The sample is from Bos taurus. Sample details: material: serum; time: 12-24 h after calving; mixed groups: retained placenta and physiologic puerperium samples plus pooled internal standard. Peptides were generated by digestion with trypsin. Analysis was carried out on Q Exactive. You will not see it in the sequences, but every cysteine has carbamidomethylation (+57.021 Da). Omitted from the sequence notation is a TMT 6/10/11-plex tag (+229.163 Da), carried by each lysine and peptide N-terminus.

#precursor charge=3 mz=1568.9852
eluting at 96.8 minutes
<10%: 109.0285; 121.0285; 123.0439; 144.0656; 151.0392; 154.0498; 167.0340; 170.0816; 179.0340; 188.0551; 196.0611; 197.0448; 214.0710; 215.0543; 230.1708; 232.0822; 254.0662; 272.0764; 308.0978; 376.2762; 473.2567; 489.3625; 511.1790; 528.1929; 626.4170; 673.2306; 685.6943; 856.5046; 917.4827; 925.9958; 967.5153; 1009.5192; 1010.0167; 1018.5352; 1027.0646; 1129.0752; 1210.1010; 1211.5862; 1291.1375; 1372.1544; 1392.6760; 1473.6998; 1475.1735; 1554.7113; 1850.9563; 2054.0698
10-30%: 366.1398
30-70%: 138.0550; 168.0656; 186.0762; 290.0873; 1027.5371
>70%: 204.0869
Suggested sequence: NENFNFTEHLK, glycosylated (about 2852 Da of glycan, composition uncertain), taking the precursor as the M+2 isotope peak
Reliability: 90%
What each peak is: 138.0550 = oxonium HexNAc fragment, 144.0656 = oxonium HexNAc fragment, 168.0656 = oxonium HexNAc-2H2O, 186.0762 = oxonium HexNAc-H2O, 204.0869 = oxonium HexNAc, 230.1708 = whole tag, 290.0873 = oxonium NeuGc-H2O, 308.0978 = oxonium NeuGc, 366.1398 = oxonium HexHexNAc, 376.2762 = y1, 473.2567 = b2, 489.3625 = y2, 528.1929 = oxonium Hex2HexNAc, 626.4170 = y3, 856.5046 = y5, 925.9958 = Y0^2+, 1027.5371 = Y1^2+, 1129.0752 = Y2^2+, 1210.1010 = Y3^2+, 1291.1375 = Y4^2+, 1372.1544 = Y5^2+, 1850.9563 = Y0, 2054.0698 = Y1